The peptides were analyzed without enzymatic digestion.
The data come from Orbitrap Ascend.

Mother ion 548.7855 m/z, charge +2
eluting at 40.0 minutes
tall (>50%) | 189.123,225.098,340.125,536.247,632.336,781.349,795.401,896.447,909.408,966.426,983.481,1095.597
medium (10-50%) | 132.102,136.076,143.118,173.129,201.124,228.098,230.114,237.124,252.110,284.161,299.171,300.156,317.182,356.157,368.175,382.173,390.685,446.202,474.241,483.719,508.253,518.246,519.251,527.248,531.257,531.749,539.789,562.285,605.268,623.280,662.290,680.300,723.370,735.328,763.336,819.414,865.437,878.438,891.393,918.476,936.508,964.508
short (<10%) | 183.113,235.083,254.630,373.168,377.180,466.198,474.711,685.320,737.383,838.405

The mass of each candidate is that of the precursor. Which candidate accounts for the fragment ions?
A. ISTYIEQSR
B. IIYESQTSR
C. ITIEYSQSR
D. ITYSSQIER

Candidate A: ISTYIEQSR.

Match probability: 0.99
What each peak is:
* 136.076 = imm. Y
* 173.129 = a2
* 183.113 = b2-H2O
* 201.124 = b2
* 284.161 = b3-H2O
* 519.251 = y4
* 632.336 = y5
* 795.401 = y6
* 878.438 = y7-H2O
* 896.447 = y7
* 983.481 = y8
Looks chimeric with: SHDPVSGTQGL, charge 2, m/z 549.27; its peaks: y1 132.102, y2 189.123, b2 225.098, y3 317.182, b3 340.125, b5 536.247, y6 562.285, b6 623.280, b7 680.300, b8 781.349, b9 909.408, b10 966.426